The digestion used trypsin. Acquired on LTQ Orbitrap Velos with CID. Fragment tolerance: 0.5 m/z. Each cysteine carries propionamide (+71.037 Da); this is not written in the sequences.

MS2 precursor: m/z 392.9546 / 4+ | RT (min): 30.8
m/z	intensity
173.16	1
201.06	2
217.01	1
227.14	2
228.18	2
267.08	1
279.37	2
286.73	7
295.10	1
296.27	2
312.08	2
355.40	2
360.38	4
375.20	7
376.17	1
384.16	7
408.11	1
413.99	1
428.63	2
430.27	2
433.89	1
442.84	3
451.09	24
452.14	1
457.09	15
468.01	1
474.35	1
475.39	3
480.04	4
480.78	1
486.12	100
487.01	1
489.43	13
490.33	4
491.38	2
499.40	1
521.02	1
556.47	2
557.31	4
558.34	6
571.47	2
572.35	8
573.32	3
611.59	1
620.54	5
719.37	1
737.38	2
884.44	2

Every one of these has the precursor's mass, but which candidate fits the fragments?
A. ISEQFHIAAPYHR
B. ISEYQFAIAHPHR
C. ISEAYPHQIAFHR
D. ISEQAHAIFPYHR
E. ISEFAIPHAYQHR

Candidate D. Ion types: b and y; matched: 12 for A, 7 for B, 6 for C, 16 for D and 6 for E.

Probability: 99%
Fragment ions:
- 201.06: b2
- 286.73: y4 2+
- 451.09: y11-H2O 3+
- 457.09: y11 3+ or y3-H2O
- 475.39: y3
- 486.12: y12 3+
- 556.47: y9 2+
- 572.35: y4
- 573.32: y4 M+1